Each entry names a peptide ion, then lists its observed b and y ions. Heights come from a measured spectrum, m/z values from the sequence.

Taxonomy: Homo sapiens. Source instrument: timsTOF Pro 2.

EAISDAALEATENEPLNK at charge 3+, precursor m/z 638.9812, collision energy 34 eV
<pre>
(261.156,383) <y2>
(314.171,318) <b3>
(374.240,256) <y3>
(471.293,999) <y4>
(472.738,252) <y8^2>
(516.230,316) <b5>
(572.778,283) <y10^2>
(587.267,441) <b6>
(600.335,464) <y5>
(629.320,355) <y11^2>
(658.304,806) <b7>
(700.357,454) <y13^2>
(714.378,684) <y6>
(771.388,164) <b8>
(801.386,300) <y15^2>
(843.421,447) <y7>
(900.431,239) <b9>
(944.468,149) <y8>
(971.468,44) <b10>
(1015.505,618) <y9>
(1144.548,178) <y10>
</pre>

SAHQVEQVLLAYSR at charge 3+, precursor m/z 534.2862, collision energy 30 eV
<pre>
(296.135,415) <b3>
(424.194,430) <b4>
(425.214,483) <y3>
(440.220,304) <b8^2>
(496.251,314) <y4>
(523.262,375) <b5>
(609.336,999) <y5>
(652.305,931) <b6>
(722.420,427) <y6>
(780.363,476) <b7>
(821.488,347) <y7>
(879.432,424) <b8>
(949.547,255) <y8>
</pre>

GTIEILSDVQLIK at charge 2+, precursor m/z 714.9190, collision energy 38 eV
<pre>
(260.197,525) <y2>
(272.160,602) <b3>
(373.281,295) <y3>
(401.203,799) <b4>
(501.340,598) <y4>
(514.287,777) <b5>
(600.408,337) <y5>
(627.371,517) <b6>
(714.403,448) <b7>
(715.435,999) <y6>
(802.467,303) <y7>
(915.551,538) <y8>
(1028.635,418) <y9>
(1157.678,235) <y10>
</pre>

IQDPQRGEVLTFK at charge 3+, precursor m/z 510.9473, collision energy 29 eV
<pre>
(294.181,999) <y2>
(395.229,589) <y3>
(508.313,645) <y4>
(582.288,538) <b5>
(587.833,686) <y10^2>
(645.346,671) <y11^2>
(709.375,338) <y12^2>
</pre>

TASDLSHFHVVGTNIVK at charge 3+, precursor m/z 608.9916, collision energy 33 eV
<pre>
(246.181,692) <y2>
(483.790,815) <y9^2>
(498.730,563) <b9^2>
(631.377,825) <y6>
(669.370,666) <y12^2>
(725.912,574) <y13^2>
(730.446,835) <y7>
(733.855,738) <b14^2>
(783.425,184) <y14^2>
(826.941,738) <y15^2>
(829.514,584) <y8>
(862.460,999) <y16^2>
(966.573,487) <y9>
(1095.522,692) <b10>
</pre>

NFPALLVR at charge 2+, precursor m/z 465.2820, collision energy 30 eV
<pre>
(262.119,493) <b2>
(387.271,977) <y3>
(500.355,451) <y4>
(571.393,817) <y5>
(668.445,999) <y6>
</pre>